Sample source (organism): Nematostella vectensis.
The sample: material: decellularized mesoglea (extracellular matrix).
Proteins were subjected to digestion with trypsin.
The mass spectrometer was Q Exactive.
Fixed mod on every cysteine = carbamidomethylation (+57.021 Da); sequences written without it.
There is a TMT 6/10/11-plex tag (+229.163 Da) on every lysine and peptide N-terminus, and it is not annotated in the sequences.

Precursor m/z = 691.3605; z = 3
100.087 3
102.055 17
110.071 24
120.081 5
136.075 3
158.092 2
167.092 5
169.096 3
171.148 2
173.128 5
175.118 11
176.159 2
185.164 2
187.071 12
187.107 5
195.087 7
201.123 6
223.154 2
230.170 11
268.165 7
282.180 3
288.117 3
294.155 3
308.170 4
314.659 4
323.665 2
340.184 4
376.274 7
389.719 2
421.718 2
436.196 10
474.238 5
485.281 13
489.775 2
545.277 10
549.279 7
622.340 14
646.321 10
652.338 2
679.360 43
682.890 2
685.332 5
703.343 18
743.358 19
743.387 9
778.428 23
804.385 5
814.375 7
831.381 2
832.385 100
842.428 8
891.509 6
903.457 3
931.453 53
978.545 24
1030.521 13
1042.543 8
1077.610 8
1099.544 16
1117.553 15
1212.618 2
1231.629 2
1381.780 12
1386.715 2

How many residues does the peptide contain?
Peptide length = 18 residues.

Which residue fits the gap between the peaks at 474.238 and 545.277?
Measured gap 71.039 versus residue mass 71.037: a match to alanine (A).

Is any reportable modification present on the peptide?
Yes. To report: oxidation on M17.

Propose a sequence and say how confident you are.
DEATGEVVSLVGHLGGM(+15.99)R (confidence 99%)

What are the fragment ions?
102.055 imm. E | 110.071 imm. H | 158.092 y1-NH3 | 167.092 int GH-CO | 169.096 int VS-H2O | 173.128 int SL-CO | 175.118 y1 | 187.071 int GE | 187.107 int VS | 195.087 int GH | 201.123 int SL | 230.170 intact tag | 288.117 int TGE | 294.155 int VGH | 308.170 int GHL | 389.719 y8-CH4SO++ | 421.718 y8++ | 436.196 y4 | 474.238 b2 | 485.281 y5-CH4SO | 545.277 b3 | 549.279 y5 | 622.340 y6-CH4SO | 646.321 b4 | 679.360 y7-CH4SO | 685.332 b5-H2O | 703.343 b5 | 743.358 y7 | 778.428 y8-CH4SO | 804.385 a6 | 814.375 b6-H2O | 832.385 b6 | 842.428 y8 | 891.509 y9-CH4SO | 903.457 a7 | 931.453 b7 | 978.545 y10-CH4SO | 1030.521 b8 | 1042.543 y10 | 1077.610 y11-CH4SO | 1099.544 b9-H2O | 1117.553 b9 | 1212.618 b10-H2O | 1386.715 b12

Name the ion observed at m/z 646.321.
The ion observed at m/z 646.321 is b4. It represents the first 4 residues (DEAT), charge 1+.

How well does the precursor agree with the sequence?
By calculation the m/z is 691.3596, which means an error of +1.2 ppm.

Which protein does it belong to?
U5 small nuclear ribonucleoprotein 200 kDa helicase (NEMVEDRAFT_v1g158557, A7RH22), residues 34 to 51.